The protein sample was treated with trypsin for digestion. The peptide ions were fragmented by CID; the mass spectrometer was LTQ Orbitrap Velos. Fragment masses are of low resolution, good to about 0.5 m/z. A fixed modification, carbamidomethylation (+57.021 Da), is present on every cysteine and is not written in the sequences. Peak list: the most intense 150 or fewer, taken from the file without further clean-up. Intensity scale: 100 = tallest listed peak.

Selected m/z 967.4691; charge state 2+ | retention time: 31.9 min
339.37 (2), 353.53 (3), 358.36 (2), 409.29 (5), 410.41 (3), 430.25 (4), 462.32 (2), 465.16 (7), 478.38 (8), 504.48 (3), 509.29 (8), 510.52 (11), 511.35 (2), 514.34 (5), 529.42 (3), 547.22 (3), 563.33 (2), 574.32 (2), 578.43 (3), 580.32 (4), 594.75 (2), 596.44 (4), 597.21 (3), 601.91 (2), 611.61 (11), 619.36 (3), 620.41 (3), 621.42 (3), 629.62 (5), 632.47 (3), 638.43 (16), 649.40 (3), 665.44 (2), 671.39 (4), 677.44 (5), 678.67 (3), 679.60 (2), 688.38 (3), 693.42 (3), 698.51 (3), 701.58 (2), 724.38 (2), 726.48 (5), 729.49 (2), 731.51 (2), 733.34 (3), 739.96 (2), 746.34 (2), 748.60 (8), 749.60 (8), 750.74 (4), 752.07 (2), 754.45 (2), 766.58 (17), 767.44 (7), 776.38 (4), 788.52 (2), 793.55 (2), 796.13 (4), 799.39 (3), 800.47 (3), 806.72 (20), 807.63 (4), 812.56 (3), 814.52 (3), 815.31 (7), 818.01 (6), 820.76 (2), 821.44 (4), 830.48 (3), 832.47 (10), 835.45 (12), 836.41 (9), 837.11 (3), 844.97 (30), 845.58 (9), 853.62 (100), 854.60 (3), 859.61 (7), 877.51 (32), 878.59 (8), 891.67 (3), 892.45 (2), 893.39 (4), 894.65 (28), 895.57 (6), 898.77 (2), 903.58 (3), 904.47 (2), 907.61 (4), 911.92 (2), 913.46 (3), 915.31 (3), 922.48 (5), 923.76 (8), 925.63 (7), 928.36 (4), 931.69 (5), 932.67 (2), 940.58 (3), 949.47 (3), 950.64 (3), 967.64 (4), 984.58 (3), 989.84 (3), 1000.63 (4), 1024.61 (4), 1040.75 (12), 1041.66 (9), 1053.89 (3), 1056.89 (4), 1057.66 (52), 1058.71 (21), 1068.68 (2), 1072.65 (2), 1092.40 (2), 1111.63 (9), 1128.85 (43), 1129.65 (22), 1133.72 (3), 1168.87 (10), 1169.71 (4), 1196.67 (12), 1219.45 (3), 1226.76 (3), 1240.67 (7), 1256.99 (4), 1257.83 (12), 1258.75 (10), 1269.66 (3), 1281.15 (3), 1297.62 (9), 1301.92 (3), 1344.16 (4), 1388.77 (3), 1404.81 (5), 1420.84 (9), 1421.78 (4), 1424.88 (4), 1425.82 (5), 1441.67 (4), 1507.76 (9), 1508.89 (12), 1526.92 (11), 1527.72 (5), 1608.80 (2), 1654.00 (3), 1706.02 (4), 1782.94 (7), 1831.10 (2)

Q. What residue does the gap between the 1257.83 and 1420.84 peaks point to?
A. The two peaks differ by 163.01; this matches tyrosine (Y), residue mass 163.06.

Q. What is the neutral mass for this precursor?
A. Multiplying (m/z − 1.00728) by 2 gives a neutral mass of 1932.924 Da.

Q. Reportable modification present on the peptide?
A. The answer is yes: a heavy SILAC label on K16.

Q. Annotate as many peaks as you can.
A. 510.52 is y4 | 638.43 is y5 | 766.58 is y6 | 894.65 is y7 | 1057.66 is y8 | 1128.85 is y9 | 1257.83 is y10 | 1420.84 is y11 | 1507.76 is y12 | 1706.02 is y14 | 853.62 is y14++ | 514.34 is b5 | 677.44 is b6 | 806.72 is b7 | 877.51 is b8 | 1040.75 is b9 | 1168.87 is b10 | 1424.88 is b12 | 1654.00 is b14 | 748.60 is y6-H2O | 1111.63 is y9-NH3 | 788.52 is b7-H2O | 859.61 is b8-H2O | 1508.89 is b13-NH3 | 511.35 is y4 isotope | 767.44 is y6 isotope | 807.63 is b7 isotope | 878.59 is b8 isotope | 895.57 is y7 isotope | 1041.66 is b9 isotope | 1058.71 is y8 isotope | 1129.65 is y9 isotope | 1169.71 is b10 isotope | 1258.75 is y10 isotope | 1421.78 is y11 isotope

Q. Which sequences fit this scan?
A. LDPTSYEAYQQQTQQK[+6.0201] [near certain]

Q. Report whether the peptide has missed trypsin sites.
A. No.